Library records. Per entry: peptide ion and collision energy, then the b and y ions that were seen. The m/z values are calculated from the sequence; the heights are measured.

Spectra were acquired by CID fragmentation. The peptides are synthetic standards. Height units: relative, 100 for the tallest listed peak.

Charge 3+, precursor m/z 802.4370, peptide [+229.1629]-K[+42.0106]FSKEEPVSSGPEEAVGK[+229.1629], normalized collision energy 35
BEGIN PEAKS
317.692	2 (b3++)
376.276	23 (y1)
381.739	2 (b4++)
400.276	2 (b1)
433.297	95 (y2)
446.260	3 (b5++)
479.774	18 (y7++)
508.285	5 (y8++)
510.782	6 (b6++)
532.366	58 (y3)
547.344	2 (b2)
551.801	7 (y9++)
559.308	4 (b7++)
595.317	21 (y10++)
603.403	38 (y4)
608.842	20 (b8++)
634.376	3 (b3)
644.851	1 (y11++)
652.358	19 (b9++)
693.377	49 (y12++)
695.874	22 (b10++)
724.385	28 (b11++)
732.445	12 (y5)
757.899	5 (y13++)
762.471	6 (b4)
772.912	10 (b12++)
837.433	13 (b13++)
861.488	4 (y6)
886.467	2 (y15++)
891.514	4 (b5)
901.954	46 (b14++)
929.983	2 (y16++)
937.473	79 (b15++)
958.541	28 (y7)
987.007	100 (b16++)
1015.562	47 (y8)
1020.556	40 (b6)
1102.594	13 (y9)
1117.609	1 (b7)
1189.626	15 (y10)
1216.677	18 (b8)
1303.710	8 (b9)
1385.747	6 (y12)
1390.742	5 (b10)
1447.763	16 (b11)
END PEAKS

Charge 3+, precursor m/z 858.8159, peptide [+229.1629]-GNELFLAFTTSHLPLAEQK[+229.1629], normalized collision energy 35
BEGIN PEAKS
376.276	14 (y1)
457.779	1 (y6++)
504.334	5 (y2)
514.321	1 (y7++)
530.277	2 (b3)
582.851	2 (y8++)
626.367	2 (y9++)
633.377	5 (y3)
643.361	4 (b4)
676.890	1 (y10++)
704.414	7 (y4)
727.414	5 (y11++)
774.406	32 (b12++)
790.430	8 (b5)
800.948	3 (y12++)
817.498	12 (y5)
830.948	64 (b13++)
836.467	5 (y13++)
879.475	2 (b14++)
903.514	6 (b6)
914.551	100 (y6)
936.017	3 (b15++)
966.543	1 (y15++)
971.535	4 (b16++)
974.551	10 (b7)
1023.085	2 (y16++)
1027.635	13 (y7)
1036.057	3 (b17++)
1087.607	1 (y17++)
1100.086	3 (b18++)
1121.619	6 (b8)
1164.694	11 (y8)
1222.667	3 (b9)
1251.726	2 (y9)
1323.715	2 (b10)
1410.747	6 (b11)
END PEAKS

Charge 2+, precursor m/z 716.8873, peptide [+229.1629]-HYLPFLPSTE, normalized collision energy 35
BEGIN PEAKS
249.108	4 (y2)
433.193	46 (y4)
444.252	3 (b5++)
500.795	9 (b6++)
530.292	2 (b2)
546.277	7 (y5)
549.321	4 (b7++)
592.837	2 (b8++)
643.377	41 (b3)
790.398	18 (y7)
887.498	10 (b5)
903.482	1 (y8)
1000.582	100 (b6)
END PEAKS

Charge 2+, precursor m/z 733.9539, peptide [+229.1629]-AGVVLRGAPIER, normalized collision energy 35
BEGIN PEAKS
301.207	5 (b1)
304.162	2 (y2)
321.682	1 (y6++)
358.229	4 (b2)
399.733	1 (y7++)
413.279	2 (b6++)
417.246	2 (y3)
441.790	4 (b7++)
456.275	2 (y8++)
457.297	12 (b3)
477.308	5 (b8++)
505.809	4 (y9++)
514.298	10 (y4)
525.835	2 (b9++)
555.343	2 (y10++)
556.366	24 (b4)
582.377	5 (b10++)
583.854	8 (y11++)
585.336	8 (y5)
642.357	28 (y6)
646.898	79 (b11++)
669.450	45 (b5)
798.458	3 (y7)
825.551	18 (b6)
882.572	7 (b7)
911.542	4 (y8)
953.609	11 (b8)
1010.611	3 (y9)
1050.662	3 (b9)
1109.679	4 (y10)
1163.746	5 (b10)
1166.700	2 (y11)
1292.789	100 (b11)
END PEAKS

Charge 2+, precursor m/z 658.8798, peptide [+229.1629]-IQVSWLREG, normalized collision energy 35
BEGIN PEAKS
343.254	46 (b1)
361.183	7 (y3)
423.727	1 (y7++)
471.313	59 (b2)
474.267	9 (y4)
487.756	2 (y8++)
556.843	100 (b7++)
570.381	54 (b3)
621.364	50 (b8++)
660.346	1 (y5)
747.378	40 (y6)
843.493	47 (b5)
846.447	35 (y7)
956.577	45 (b6)
974.505	85 (y8)
END PEAKS